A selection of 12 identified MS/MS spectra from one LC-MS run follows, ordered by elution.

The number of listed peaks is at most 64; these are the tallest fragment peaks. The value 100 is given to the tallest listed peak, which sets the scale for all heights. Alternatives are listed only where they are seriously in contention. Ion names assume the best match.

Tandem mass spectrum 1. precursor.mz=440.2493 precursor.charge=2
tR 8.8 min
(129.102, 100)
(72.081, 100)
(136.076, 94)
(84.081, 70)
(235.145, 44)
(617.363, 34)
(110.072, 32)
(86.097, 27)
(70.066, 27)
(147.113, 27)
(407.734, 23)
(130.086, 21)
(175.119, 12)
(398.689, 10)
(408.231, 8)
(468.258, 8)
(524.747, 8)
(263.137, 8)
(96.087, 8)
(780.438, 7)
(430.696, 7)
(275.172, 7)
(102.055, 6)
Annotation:
m/z 72.081: immonium V
m/z 84.081: immonium K-NH3
m/z 129.102: y1-H2O+
m/z 130.086: y1-NH3+
m/z 136.076: immonium Y
m/z 147.113: y1+
m/z 235.145: a2+
m/z 263.137: b2+
m/z 275.172: y2+
m/z 617.363: y5+
m/z 780.438: y6+
Proposed peptide: VYDKVQK
ID confidence: 0.95
Other candidates: nothing close
Theoretical neutral mass: 878.4862 Da; Error: -2.4 ppm; Protein match: Glycylpeptide N-tetradecanoyltransferase (A0A7M7QFJ6); Observed mass: 878.484 Da

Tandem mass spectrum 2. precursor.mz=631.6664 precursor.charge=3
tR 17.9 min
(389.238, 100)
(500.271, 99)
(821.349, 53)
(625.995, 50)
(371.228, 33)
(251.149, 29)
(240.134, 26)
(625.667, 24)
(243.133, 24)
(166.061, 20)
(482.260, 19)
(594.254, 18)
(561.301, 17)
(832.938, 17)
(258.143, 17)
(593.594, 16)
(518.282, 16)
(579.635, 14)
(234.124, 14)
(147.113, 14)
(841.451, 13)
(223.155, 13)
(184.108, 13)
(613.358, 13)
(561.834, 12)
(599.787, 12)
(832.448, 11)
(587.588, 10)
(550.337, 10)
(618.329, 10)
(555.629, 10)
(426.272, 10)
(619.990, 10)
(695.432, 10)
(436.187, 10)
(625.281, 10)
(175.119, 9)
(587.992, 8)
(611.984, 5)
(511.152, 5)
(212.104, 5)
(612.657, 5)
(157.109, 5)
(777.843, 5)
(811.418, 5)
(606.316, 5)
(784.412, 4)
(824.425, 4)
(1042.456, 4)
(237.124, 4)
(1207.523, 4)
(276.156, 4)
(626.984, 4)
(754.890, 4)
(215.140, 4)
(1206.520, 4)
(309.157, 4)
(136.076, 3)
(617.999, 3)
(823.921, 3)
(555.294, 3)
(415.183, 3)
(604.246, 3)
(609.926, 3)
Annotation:
m/z 136.076: immonium Y
m/z 157.109: y1-H2O+
m/z 175.119: y1+
m/z 184.108: a2+
m/z 212.104: b2+
m/z 309.157: b3+
m/z 426.272: y7++
m/z 561.301: y14+++
m/z 561.834: y9++
m/z 599.787: b10++
m/z 625.667: precursor-H2O+++
m/z 625.995: precursor-NH3+++
m/z 695.432: y6+
m/z 784.412: y13-NH3++
m/z 811.418: b14++
m/z 832.448: y14-H2O++
m/z 832.938: y14-NH3++
m/z 841.451: y14++
m/z 1042.456: b9+
Proposed peptide: NPPPSYDRDRPIGRPR
ID confidence: 0.90
Other candidates: nothing close
Theoretical neutral mass: 1891.9765 Da; Error: +0.4 ppm; Protein match: Protein CDV3 homolog (100122091, A0A7M7GFK5); Observed mass: 1891.977 Da

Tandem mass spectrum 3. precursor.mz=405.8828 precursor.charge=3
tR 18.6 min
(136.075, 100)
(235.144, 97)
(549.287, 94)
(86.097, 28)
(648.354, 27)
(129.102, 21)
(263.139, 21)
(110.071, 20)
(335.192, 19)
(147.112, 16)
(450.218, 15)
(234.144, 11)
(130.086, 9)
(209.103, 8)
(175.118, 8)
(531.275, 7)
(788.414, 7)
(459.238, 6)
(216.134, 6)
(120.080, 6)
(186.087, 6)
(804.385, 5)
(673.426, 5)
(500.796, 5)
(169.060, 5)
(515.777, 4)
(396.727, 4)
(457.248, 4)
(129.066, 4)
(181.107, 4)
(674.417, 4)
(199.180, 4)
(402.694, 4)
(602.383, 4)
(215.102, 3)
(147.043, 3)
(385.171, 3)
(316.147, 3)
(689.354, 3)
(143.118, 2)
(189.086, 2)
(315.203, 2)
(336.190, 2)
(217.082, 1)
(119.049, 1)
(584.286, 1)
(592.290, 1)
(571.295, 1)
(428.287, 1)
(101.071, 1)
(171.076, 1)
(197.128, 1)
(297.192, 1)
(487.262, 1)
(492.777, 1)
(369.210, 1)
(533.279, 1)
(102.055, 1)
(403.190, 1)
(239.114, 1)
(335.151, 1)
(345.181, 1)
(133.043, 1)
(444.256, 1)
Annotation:
m/z 86.097: immonium L/I
m/z 101.071: immonium Q
m/z 102.055: immonium E
m/z 169.060: b2-NH3+
m/z 175.118: y1+
m/z 186.087: b2+
m/z 345.181: y5++
m/z 402.694: y6++
m/z 459.238: y7++
m/z 515.777: y8++
m/z 571.295: y9-NH3++
m/z 689.354: y5+
m/z 804.385: y6+
Proposed peptide: GQLLDEQKER
ID confidence: 0.90
Other candidates: nothing close
Theoretical neutral mass: 1214.6255 Da; Error: +0.9 ppm; Observed mass: 1214.627 Da

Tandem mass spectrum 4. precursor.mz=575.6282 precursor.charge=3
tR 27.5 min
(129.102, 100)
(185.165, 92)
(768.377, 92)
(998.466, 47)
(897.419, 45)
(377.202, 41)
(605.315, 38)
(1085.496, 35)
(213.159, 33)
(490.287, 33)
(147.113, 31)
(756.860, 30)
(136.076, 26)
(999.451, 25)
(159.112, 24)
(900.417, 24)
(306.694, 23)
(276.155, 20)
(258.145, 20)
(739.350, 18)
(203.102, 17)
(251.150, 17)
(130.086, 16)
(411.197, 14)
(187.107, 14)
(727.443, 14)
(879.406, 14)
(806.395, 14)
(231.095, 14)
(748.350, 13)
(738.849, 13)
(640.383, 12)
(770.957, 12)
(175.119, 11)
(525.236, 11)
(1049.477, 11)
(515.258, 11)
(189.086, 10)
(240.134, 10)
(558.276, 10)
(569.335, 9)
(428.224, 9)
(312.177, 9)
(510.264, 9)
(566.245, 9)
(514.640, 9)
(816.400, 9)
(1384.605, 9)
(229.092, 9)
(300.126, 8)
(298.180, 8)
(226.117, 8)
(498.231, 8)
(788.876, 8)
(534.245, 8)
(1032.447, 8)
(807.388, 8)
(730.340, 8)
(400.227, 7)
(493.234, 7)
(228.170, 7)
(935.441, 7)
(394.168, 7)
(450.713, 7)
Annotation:
m/z 129.102: y1-H2O+
m/z 130.086: y1-NH3+
m/z 136.076: immonium Y
m/z 147.113: y1+
m/z 185.165: a2+
m/z 189.086: internal ST
m/z 203.102: internal TE-CO
m/z 213.159: b2+
m/z 228.170: internal VK
m/z 229.092: internal NN
m/z 231.095: internal TE
m/z 258.145: y2-H2O+
m/z 276.155: y2+
m/z 312.177: b6-NH3++
m/z 377.202: y3+
m/z 428.224: internal KNNA
m/z 490.287: y4+
m/z 534.245: y9-H2O++
m/z 569.335: b5+
m/z 605.315: y5+
m/z 640.383: b6+
m/z 748.350: y13-NH3++
m/z 756.860: y13++
m/z 768.377: y6+
m/z 806.395: y14++
m/z 879.406: y7-H2O+
m/z 897.419: y7+
m/z 998.466: y8+
m/z 1085.496: y9+
Proposed peptide: IVKNNASTEYDLTEK
ID confidence: 0.99
Other candidates: nothing close
Theoretical neutral mass: 1723.8628 Da; Error: -0.0 ppm; Protein match: 60S ribosomal protein L3 (A0A7M7HF12); Observed mass: 1723.863 Da

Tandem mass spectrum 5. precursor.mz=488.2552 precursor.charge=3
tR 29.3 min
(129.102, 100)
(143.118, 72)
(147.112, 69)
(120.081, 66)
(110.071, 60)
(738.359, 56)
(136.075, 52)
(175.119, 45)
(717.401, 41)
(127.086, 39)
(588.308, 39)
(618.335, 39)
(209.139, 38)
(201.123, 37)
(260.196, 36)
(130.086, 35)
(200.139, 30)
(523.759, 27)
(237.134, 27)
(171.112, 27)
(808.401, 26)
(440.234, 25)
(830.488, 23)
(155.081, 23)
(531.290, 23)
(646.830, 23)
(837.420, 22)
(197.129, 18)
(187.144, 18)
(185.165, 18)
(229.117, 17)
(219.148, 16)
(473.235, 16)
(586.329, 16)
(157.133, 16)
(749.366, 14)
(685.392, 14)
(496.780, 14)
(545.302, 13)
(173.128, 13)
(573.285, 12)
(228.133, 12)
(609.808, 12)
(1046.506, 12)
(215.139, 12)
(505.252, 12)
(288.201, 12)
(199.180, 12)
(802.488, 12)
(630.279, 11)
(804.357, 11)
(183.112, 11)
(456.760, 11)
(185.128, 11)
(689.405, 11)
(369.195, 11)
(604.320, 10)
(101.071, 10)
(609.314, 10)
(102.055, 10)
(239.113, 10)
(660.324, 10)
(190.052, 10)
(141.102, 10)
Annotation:
m/z 102.055: immonium E
m/z 110.071: immonium H
m/z 120.081: immonium F
m/z 129.102: y1-H2O+
m/z 130.086: y1-NH3+
m/z 143.118: a2+
m/z 147.112: y1+
m/z 171.112: b2+
m/z 201.123: y4-NH3++
m/z 260.196: y2+
m/z 473.235: y9++
m/z 523.759: y10++
m/z 573.285: y11++
m/z 646.830: y12++
m/z 808.401: y8+
m/z 1046.506: y10+
Proposed peptide: AVFVTHSESSTGLK
ID confidence: 0.99
Other candidates: nothing close
Theoretical neutral mass: 1461.7464 Da; Error: -1.8 ppm; Protein match: Alanine--glyoxylate aminotransferase (103316660, A0A7M7M6E8); Observed mass: 1461.744 Da

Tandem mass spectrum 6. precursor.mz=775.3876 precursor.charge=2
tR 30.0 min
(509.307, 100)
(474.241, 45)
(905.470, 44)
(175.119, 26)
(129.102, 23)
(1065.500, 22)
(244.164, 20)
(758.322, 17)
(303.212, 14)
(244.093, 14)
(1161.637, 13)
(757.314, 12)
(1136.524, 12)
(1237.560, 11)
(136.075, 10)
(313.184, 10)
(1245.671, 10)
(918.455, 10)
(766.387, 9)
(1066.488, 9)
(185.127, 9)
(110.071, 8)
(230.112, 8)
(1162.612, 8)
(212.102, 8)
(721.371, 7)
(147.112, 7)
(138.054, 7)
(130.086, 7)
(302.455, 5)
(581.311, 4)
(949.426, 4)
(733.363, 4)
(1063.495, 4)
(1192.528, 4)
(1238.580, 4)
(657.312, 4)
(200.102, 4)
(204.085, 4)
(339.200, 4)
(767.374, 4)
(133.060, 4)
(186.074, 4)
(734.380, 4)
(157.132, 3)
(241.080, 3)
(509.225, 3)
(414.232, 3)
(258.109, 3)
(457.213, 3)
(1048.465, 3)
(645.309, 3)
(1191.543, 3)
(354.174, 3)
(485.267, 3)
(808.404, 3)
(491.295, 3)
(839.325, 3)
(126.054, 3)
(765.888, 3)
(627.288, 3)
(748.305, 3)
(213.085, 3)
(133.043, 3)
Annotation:
m/z 129.102: y1-H2O+
m/z 130.086: y1-NH3+
m/z 133.043: immonium C(cam)
m/z 147.112: y1+
m/z 157.132: a2+
m/z 185.127: b2+
m/z 200.102: internal AQ
m/z 212.102: internal QT-H2O
m/z 213.085: internal PD
m/z 230.112: internal QT
m/z 244.164: y2+
m/z 313.184: b3+
m/z 414.232: b4+
m/z 485.267: b5+
m/z 509.307: y5+
m/z 627.288: b6-H2O+
m/z 766.387: precursor-H2O++
m/z 905.470: y9+
m/z 1048.465: y10-NH3+
m/z 1065.500: y10+
m/z 1136.524: y11+
Proposed peptide: LAQTAC[Carbamidomethyl]PSPDPPAPK
ID confidence: 0.99
Other candidates: nothing close
Theoretical neutral mass: 1548.7606 Da; Error: +0.0 ppm; Observed mass: 1548.761 Da

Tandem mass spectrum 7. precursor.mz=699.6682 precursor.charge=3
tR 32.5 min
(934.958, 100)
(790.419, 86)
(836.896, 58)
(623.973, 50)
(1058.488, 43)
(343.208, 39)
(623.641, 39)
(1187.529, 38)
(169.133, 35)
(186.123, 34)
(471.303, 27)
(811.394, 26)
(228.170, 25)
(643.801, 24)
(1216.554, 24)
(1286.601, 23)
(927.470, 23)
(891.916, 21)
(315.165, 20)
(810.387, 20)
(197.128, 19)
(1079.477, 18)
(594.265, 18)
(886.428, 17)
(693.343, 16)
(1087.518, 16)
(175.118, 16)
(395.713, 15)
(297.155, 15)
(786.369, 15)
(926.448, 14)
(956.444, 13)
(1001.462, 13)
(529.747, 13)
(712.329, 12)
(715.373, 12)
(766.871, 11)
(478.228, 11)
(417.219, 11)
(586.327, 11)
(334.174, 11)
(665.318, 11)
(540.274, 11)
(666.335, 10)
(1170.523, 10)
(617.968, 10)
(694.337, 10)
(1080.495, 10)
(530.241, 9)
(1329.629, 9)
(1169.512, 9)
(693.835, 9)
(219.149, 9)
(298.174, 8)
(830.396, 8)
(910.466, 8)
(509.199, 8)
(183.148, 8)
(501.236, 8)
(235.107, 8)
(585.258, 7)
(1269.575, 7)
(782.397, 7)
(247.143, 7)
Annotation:
m/z 175.118: y1+
m/z 186.123: b2+
m/z 219.149: internal FV-CO
m/z 235.107: internal SF
m/z 247.143: internal FV
m/z 297.155: b3-H2O+
m/z 315.165: b3+
m/z 334.174: internal SFV
m/z 343.208: y3+
m/z 471.303: y4+
m/z 478.228: b4+
m/z 501.236: y9++
m/z 529.747: y10++
m/z 585.258: y11-H2O++
m/z 586.327: y5+
m/z 594.265: y11++
m/z 643.801: y12++
m/z 693.343: y13++
m/z 712.329: b6+
m/z 715.373: y6+
m/z 766.871: y14++
m/z 810.387: y15++
m/z 811.394: b7+
m/z 830.396: y7+
m/z 891.916: y16++
m/z 910.466: b8+
m/z 956.444: y17++
m/z 1001.462: y9+
m/z 1058.488: y10+
m/z 1169.512: y11-H2O+
m/z 1170.523: y11-H2O+ M+1
m/z 1187.529: y11+
m/z 1269.575: y12-NH3+
m/z 1286.601: y12+
Proposed peptide: GKEYSFVVEGGNDEDKPAR
ID confidence: 0.99
Other candidates: nothing close
Theoretical neutral mass: 2095.9811 Da; Error: +0.8 ppm; Protein match: Protein Skeletor (A0A7M7QIP1); Observed mass: 2095.983 Da
Probable co-eluting peptide: VKPVTNQIEC[Carbamidomethyl]HPYLNQR/3 at m/z 699.36, with b2+ 228.170, y3+ 417.219, y6+ 790.419, y9+ 1216.554, y10+ 1329.629

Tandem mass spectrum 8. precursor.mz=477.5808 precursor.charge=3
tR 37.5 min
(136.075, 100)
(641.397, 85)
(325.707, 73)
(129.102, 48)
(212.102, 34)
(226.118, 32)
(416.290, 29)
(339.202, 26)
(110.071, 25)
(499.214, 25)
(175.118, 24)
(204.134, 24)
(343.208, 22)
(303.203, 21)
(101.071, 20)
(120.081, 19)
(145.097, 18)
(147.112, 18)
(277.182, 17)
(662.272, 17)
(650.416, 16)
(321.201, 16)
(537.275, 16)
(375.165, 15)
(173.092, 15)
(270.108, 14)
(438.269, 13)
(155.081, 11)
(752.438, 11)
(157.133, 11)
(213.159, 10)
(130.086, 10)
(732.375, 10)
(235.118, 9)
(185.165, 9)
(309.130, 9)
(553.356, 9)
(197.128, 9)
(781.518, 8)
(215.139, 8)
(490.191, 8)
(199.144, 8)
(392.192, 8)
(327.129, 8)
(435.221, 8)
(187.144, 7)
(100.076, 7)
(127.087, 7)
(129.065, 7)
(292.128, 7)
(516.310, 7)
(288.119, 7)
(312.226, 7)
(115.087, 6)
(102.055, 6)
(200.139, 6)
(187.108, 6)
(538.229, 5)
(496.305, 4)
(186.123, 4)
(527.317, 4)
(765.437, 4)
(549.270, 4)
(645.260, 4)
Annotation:
m/z 101.071: immonium Q
m/z 129.102: y1-H2O+
m/z 130.086: y1-NH3+
m/z 136.075: immonium Y
m/z 145.097: a2+
m/z 147.112: y1+
m/z 155.081: b2-H2O+
m/z 173.092: b2+
m/z 185.165: internal IV-CO
m/z 186.123: y2-H2O+
m/z 187.108: y2-NH3+
m/z 204.134: y2+
m/z 212.102: internal PN
m/z 213.159: internal IV
m/z 226.118: internal QP
m/z 270.108: b3-H2O+
m/z 288.119: b3+
m/z 292.128: internal YQ
m/z 303.203: y3+
m/z 321.201: y6++
m/z 327.129: internal DPN
m/z 339.202: internal PQI
m/z 375.165: internal PNY
m/z 416.290: y4+
m/z 438.269: internal PQIV
m/z 490.191: internal DPNY
m/z 499.214: b5+
m/z 527.317: y5-NH3+
m/z 641.397: y6+
m/z 662.272: b6+
Proposed peptide: ATDPNYQPQIVGK
ID confidence: 0.99
Other candidates: nothing close
Theoretical neutral mass: 1429.7201 Da; Error: +0.3 ppm; Protein match: Beta-ureidopropionase (100113520, A0A7M7G525); Observed mass: 1429.721 Da

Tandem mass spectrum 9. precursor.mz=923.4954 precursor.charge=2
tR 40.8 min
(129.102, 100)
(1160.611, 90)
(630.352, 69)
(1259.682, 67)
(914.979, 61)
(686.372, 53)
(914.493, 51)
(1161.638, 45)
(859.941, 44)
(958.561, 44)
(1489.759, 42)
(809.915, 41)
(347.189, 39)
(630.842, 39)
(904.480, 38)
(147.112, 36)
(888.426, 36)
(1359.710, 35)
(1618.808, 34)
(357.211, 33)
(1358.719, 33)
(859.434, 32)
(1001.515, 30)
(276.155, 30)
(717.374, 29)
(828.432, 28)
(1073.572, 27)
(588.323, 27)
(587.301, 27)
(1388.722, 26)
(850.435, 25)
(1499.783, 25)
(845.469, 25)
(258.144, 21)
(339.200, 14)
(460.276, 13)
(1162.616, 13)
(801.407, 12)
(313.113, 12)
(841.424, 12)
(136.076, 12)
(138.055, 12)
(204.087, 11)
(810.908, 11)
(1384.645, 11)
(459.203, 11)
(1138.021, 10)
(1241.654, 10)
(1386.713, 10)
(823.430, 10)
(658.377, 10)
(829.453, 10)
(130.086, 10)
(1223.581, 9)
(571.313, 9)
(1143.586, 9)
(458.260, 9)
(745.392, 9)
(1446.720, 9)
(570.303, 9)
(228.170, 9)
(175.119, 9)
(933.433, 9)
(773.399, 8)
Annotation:
m/z 129.102: y1-H2O+
m/z 130.086: y1-NH3+
m/z 147.112: y1+
m/z 228.170: b2+
m/z 258.144: y2-H2O+
m/z 276.155: y2+
m/z 339.200: b3-H2O+
m/z 347.189: y3+
m/z 357.211: b3+
m/z 458.260: b4+
m/z 459.203: internal VETE
m/z 460.276: y4+
m/z 571.313: y5-NH3+
m/z 587.301: b5+
m/z 630.352: y11++
m/z 658.377: a6+
m/z 686.372: b6+
m/z 717.374: y6+
m/z 745.392: y13++
m/z 773.399: b7+
m/z 801.407: y14-NH3++
m/z 809.915: y14++
m/z 828.432: y7-NH3+
m/z 841.424: b15-H2O++
m/z 845.469: y7+
m/z 850.435: b15++
m/z 859.434: y15++
m/z 859.941: y15++ M+1
m/z 888.426: b8+
m/z 914.493: precursor-H2O++
m/z 914.979: precursor-NH3++
m/z 958.561: y8+
m/z 1001.515: b9+
m/z 1073.572: y9+
m/z 1143.586: y10-NH3+
m/z 1160.611: y10+
m/z 1241.654: y11-H2O+
m/z 1259.682: y11+
m/z 1358.719: a12+
m/z 1359.710: a12+ M+1
m/z 1386.713: b12+
m/z 1388.722: y12+
m/z 1489.759: y13+
m/z 1499.783: b13+
m/z 1618.808: y14+
Proposed peptide: KVETEVSDLKEQLAEK
ID confidence: 0.99
Other candidates: nothing close
Theoretical neutral mass: 1844.9731 Da; Error: +1.7 ppm; Observed mass: 1844.976 Da

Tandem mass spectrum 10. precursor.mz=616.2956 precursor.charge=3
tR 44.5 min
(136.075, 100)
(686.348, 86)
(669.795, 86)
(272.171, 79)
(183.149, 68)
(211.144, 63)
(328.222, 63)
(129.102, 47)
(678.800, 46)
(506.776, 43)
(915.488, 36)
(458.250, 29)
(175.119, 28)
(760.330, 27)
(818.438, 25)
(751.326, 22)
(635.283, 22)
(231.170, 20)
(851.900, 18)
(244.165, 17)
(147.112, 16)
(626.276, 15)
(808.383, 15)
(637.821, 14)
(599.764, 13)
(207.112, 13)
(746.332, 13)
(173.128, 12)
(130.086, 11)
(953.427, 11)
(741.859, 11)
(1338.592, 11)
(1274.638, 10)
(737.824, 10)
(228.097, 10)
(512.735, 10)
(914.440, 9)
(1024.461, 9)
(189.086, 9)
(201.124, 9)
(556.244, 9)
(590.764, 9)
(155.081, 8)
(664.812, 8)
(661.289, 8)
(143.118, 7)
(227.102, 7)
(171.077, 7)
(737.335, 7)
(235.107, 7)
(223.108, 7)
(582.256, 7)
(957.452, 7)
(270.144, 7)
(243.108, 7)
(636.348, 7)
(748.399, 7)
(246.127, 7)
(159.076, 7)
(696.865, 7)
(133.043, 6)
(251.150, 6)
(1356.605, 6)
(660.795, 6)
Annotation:
m/z 133.043: immonium C(cam)
m/z 136.075: immonium Y
m/z 231.170: y2+
m/z 235.107: b4-NH3++
m/z 328.222: y3+
m/z 512.735: b9++
m/z 556.244: b10++
m/z 590.764: b11-H2O++
m/z 599.764: b11++
m/z 626.276: b12-H2O++
m/z 635.283: b12++
m/z 669.795: b13-H2O++
m/z 678.800: b13++
m/z 751.326: b14-H2O++
m/z 760.330: b14++
m/z 953.427: b8+
m/z 1024.461: b9+
m/z 1338.592: b13-H2O+
m/z 1356.605: b13+
Proposed peptide: NKENHC[Carbamidomethyl]GIASSASYPLV
ID confidence: 0.98
Other candidates: nothing close
Theoretical neutral mass: 1845.8679 Da; Error: -1.6 ppm; Protein match: Cathepsin L (A0A7M7QEV7); Observed mass: 1845.865 Da

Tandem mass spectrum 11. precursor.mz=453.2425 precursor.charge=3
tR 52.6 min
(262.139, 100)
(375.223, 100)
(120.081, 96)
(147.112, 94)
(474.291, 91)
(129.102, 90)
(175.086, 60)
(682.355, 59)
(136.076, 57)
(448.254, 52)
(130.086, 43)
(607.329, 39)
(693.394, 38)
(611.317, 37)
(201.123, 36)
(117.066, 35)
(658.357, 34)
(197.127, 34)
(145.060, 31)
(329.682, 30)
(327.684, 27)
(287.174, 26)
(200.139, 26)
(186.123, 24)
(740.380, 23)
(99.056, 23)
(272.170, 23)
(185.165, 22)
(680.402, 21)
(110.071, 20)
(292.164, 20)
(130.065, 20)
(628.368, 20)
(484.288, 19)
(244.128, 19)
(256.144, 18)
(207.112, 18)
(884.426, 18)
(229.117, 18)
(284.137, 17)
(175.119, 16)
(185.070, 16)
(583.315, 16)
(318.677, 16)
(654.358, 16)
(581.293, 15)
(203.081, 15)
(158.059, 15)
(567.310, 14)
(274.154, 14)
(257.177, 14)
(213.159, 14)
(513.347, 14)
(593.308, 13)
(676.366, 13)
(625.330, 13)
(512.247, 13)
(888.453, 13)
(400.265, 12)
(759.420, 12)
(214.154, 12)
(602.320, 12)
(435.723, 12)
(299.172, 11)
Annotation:
m/z 175.119: y1+
m/z 214.154: a2+
m/z 257.177: y4++
m/z 272.170: y2+
m/z 400.265: y3+
m/z 435.723: y7-H2O++
m/z 513.347: y4+
m/z 581.293: b5-H2O+
m/z 628.368: y5+
m/z 759.420: y6+
m/z 888.453: y7+
Proposed peptide: QIDIEMDIKPR
ID confidence: 0.90
Other candidates: nothing close
Theoretical neutral mass: 1356.7071 Da; Error: -1.1 ppm; Protein match: Laminin subunit alpha (A0A7M7Q8R6); Observed mass: 1356.706 Da

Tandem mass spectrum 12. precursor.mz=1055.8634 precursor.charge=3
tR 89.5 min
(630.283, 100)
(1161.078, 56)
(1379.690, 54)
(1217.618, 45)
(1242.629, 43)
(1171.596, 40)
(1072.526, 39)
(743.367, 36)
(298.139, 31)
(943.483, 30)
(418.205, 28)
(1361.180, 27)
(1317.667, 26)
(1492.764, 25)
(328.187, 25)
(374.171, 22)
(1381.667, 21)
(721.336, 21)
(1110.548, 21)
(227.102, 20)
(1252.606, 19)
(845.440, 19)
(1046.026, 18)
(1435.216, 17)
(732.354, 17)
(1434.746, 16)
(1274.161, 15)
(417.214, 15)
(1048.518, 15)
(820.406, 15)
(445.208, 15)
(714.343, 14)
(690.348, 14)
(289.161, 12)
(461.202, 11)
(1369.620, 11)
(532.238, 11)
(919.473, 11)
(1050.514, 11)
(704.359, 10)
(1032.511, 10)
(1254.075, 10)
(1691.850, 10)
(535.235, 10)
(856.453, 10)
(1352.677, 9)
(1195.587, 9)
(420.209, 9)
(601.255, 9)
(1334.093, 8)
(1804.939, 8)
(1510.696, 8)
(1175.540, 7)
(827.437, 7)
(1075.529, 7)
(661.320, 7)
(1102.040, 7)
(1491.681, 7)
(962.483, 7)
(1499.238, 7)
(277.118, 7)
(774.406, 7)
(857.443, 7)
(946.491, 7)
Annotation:
m/z 227.102: internal PE
m/z 277.118: internal EF
m/z 289.161: y2+
m/z 298.139: b3+
m/z 374.171: internal PEF
m/z 417.214: a4+
m/z 418.205: y3+
m/z 445.208: b4+
m/z 461.202: internal PEFS
m/z 532.238: b5+
m/z 601.255: b6-H2O+
m/z 630.283: y5+
m/z 661.320: internal PEFSSL
m/z 690.348: y12++
m/z 704.359: a7+
m/z 714.343: b7-H2O+
m/z 732.354: b7+
m/z 743.367: y6+
m/z 827.437: b8-H2O+
m/z 845.440: b8+
m/z 856.453: y7+
m/z 943.483: y8+
m/z 946.491: b9+
m/z 962.483: b17++
m/z 1046.026: y18++
m/z 1072.526: y9+
m/z 1075.529: b10+
m/z 1102.040: y19-NH3++
m/z 1110.548: y19++
m/z 1161.078: y20++
m/z 1171.596: y10+
m/z 1217.618: y21++
m/z 1242.629: y11+
m/z 1274.161: y22++
m/z 1317.667: y23++
m/z 1352.677: y24-NH3++
m/z 1361.180: y24++
m/z 1379.690: y12+
m/z 1492.764: y13+
m/z 1499.238: y26++
Proposed peptide: APEFSSLLTENQENIIHAVESIIPDENR
ID confidence: 0.99
Other candidates: nothing close
Theoretical neutral mass: 3164.5626 Da; Error: +1.8 ppm; Protein match: Uncharacterized protein (A0A7M7Q3P4); Observed mass: 3164.568 Da

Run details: This sample is of Nasonia vitripennis origin. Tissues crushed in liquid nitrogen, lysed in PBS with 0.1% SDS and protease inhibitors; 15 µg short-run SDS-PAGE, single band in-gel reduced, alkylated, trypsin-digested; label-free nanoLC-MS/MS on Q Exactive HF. Cleavage enzyme: trypsin. Instrument | Q Exactive HF.